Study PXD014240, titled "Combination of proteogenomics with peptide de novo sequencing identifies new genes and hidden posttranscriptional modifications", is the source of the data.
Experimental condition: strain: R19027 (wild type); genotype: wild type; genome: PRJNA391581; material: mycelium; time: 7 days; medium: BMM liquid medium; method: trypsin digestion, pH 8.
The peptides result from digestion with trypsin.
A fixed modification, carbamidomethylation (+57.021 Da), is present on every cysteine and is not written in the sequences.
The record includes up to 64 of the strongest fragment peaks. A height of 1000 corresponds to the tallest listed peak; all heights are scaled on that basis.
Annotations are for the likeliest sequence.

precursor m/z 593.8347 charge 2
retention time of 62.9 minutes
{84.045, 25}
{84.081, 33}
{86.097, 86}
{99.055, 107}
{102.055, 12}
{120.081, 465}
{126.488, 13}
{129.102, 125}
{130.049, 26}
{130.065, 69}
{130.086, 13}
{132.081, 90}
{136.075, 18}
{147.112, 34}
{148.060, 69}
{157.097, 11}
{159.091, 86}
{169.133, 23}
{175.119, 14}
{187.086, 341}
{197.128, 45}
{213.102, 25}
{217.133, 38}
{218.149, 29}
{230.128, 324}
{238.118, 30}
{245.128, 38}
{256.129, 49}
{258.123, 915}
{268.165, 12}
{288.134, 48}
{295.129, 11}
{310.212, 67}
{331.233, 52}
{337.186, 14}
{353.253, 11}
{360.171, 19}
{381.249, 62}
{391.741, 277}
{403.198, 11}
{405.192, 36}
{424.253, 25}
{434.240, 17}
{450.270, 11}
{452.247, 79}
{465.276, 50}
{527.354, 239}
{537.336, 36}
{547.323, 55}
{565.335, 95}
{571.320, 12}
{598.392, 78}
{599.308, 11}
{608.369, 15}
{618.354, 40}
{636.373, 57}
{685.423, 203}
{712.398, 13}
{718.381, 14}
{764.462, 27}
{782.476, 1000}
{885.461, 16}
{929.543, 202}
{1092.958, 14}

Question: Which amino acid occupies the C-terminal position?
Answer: Lysine, symbol K.

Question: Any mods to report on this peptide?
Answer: No, there is none to report.

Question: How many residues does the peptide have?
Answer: 11 residues.

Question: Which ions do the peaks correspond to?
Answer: y1 +K 147.112 | y2 +A 218.149 | y3 +I 331.233 | y5 +PV 527.354 | y6 +A 598.392 | y7 +S 685.423 | y8 +P 782.476 | y8++ 391.741 | y9 +F 929.543 | y9++ 465.276 | b2 +AW 258.123 | b3 +F 405.192 | y1-H2O 129.102 | y1-NH3 130.086 | y8-H2O 764.462 | a2 230.128 | int. PV-CO 169.133 | int. PV 197.128 | int. FP-CO 217.133 | int. PSA-H2O 238.118 | int. FP 245.128 | int. PSA 256.129 | int. APV 268.165 | int. PVI 310.212 | int. APVI 381.249 | int. FPSA 403.198 | int. PSAPV 452.247 | int. PSAPVI 565.335 | imm K-NH3 84.081 | imm L/I 86.097 | imm F 120.081 | imm W 159.091

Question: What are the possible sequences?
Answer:
1. AWFPSAPVIAK | 0.99